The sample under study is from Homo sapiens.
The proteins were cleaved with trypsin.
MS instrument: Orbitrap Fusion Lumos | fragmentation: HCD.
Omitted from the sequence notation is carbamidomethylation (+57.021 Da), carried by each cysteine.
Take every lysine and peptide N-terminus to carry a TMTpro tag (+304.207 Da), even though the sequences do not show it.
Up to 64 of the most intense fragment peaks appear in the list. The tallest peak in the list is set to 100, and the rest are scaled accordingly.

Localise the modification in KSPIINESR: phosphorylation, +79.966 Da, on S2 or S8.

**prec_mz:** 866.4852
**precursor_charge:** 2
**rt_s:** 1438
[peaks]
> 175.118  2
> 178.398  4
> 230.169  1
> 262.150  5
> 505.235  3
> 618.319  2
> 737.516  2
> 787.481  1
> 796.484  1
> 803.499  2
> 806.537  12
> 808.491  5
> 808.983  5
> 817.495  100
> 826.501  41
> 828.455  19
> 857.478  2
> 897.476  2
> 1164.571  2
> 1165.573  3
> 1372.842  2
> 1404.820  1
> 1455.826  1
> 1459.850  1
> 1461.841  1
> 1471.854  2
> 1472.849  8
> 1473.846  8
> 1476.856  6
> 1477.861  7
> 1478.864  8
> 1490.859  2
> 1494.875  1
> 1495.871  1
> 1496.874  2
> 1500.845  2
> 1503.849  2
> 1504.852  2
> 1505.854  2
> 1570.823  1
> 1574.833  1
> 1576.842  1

Modification at S2 explains y2 at 262.150, y4 at 505.235 and y7 at 828.455; modification at S8 does not. The modification is located at S2, i.e. KS(ph)PIINESR.

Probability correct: 99%
Explained peaks:
  175.12 y1
  262.15 y2
  505.24 y4
  618.32 y5
  828.46 y7
  737.52 b1
  897.48 y8-H3PO4
  806.54 b2-H3PO4
  1372.84 b7-H3PO4
  817.50 p-H3PO4²⁺
  857.48 p-H2O²⁺